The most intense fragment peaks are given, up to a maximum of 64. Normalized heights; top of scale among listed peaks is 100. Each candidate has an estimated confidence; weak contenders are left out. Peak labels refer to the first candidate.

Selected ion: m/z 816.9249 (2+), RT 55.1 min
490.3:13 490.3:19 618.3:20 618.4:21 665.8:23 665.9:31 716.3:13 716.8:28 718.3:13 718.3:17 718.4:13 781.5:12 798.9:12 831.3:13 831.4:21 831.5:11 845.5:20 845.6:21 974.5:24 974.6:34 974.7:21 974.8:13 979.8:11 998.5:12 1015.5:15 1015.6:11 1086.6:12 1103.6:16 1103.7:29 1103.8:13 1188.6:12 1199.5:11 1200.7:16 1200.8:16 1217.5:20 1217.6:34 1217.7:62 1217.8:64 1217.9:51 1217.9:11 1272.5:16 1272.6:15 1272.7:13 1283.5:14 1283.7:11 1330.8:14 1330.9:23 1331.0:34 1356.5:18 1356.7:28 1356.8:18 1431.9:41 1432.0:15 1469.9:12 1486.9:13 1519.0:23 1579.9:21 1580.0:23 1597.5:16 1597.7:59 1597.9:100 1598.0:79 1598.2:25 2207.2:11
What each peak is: 490.3 is y4, 618.4 is y5, 845.6 is y7, 974.6 is y8, 1103.7 is y9, 1217.8 is y10, 1331.0 is y11, 665.9 is y11++, 1431.9 is y12, 1519.0 is y13, 1015.5 is b9, 1272.6 is b11, 1486.9 is b13, 1086.6 is y9-NH3, 1200.8 is y10-NH3, 998.5 is b9-NH3, 1356.7 is b12-NH3, 1469.9 is b13-NH3
Proposed peptides:
* NSTLNEENIKETLK, 99%
Modified residues: none
Molecular formula: C68H117N19O27
Theoretical neutral mass: 1631.8366 Da
Precursor mass error: -0.8 ppm
Explained intensity: 30%
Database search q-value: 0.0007
Neutral mass: 1631.835 Da
Residues whose order the peaks leave open: N8-I9, T12-L13

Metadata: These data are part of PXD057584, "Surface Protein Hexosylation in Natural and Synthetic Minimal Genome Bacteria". The study's record names Mycoplasmoides genitalium G37 and Mycoplasma mycoides subsp. capri str. GM12. Recorded for this sample: strain: JCVI-Syn3A; material: membrane-enriched cell fraction; genotype: synthetic minimal genome; medium: SP4 medium with 3 mg/mL maltose; time: stationary phase; extract: trypsin/Lys-C digest, C18 cleanup. Enzymatic digestion was performed using trypsin. MS used: LTQ Orbitrap Velos Pro. Fragment masses are of low resolution, good to about 0.5 m/z.